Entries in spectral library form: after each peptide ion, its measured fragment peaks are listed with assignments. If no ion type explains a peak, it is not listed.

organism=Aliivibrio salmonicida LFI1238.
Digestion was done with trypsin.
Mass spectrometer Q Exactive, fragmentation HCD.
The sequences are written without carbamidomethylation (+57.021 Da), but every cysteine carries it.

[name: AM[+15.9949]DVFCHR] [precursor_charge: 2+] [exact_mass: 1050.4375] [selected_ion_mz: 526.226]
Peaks
- 88.0397 = 234 [imm(D)]
- 110.0715 = 324 [imm(H)]
- 120.0810 = 204 [imm(F)]
- 155.0815 = 617 [b(2)-CH4SO]
- 175.1188 = 1000 [y(1)]
- 219.0796 = 480 [b(2)]
- 270.1077 = 253 [b(3)-CH4SO]
- 312.1776 = 167 [y(2)]
- 334.1061 = 442 [b(3)]
- 359.6760 = 189 [y(5)(2+)]
- 417.1890 = 57 [y(6)(2+)]
- 458.7080 = 277 [y(7)-CH4SO(2+)]
- 472.2088 = 366 [y(3)]
- 490.7077 = 251 [y(7)(2+)]
- 494.2261 = 267 [precursor-CH4SO(2+)]
- 619.2758 = 781 [y(4)]
- 718.3450 = 217 [y(5)]
- 833.3718 = 372 [y(6)]
Chance of being right: 0.99

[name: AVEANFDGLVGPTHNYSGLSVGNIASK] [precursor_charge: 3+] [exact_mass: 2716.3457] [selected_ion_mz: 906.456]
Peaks
- 200.1393 = 190 [int(NI-CO)]
- 201.0870 = 248 [int(EA)]
- 201.1233 = 194 [y(4)-NH3(2+)]
- 216.1342 = 234 [y(2)-H2O]
- 228.1343 = 197 [int(NI)]
- 229.1182 = 229 [int(VE)]
- 234.1447 = 638 [y(2)]
- 262.1182 = 206 [int(NF)]
- 285.1556 = 196 [int(GNI)]
- 286.1396 = 256 [int(DGL)]
- 297.1192 = 523 [int(EAN-H2O)]
- 300.1553 = 1000 [b(3)]
- 305.1818 = 927 [y(3)]
- 315.1296 = 270 [int(EAN)]
- 371.1928 = 226 [b(4)]
- 418.2661 = 257 [y(4)]
- 468.2093 = 263 [b(5)-NH3]
- 589.3307 = 872 [y(6)]
- 688.3993 = 296 [y(7)]
- 723.8703 = 231 [y(14)(2+)]
- 775.4313 = 569 [y(8)]
- 822.9196 = 194 [y(16)(2+)]
- 851.4316 = 778 [y(17)(2+)]
- 900.9658 = 415 [y(18)(2+)]
- 945.5377 = 314 [y(10)]
- 986.0184 = 460 [y(20)(2+)]
- 1032.5704 = 440 [y(11)]
- 1043.5317 = 350 [y(21)(2+)]
- 1117.0682 = 317 [y(22)(2+)]
- 1174.0875 = 182 [y(23)(2+)]
- 1174.5914 = 286 [y(23)(2+)+i]
- 1195.6326 = 317 [y(12)]
- 1309.6766 = 377 [y(13)]
- 1446.7354 = 185 [y(14)]
- 1644.8330 = 188 [y(16)]
- 1701.8549 = 466 [y(17)]
Chance of being right: 0.99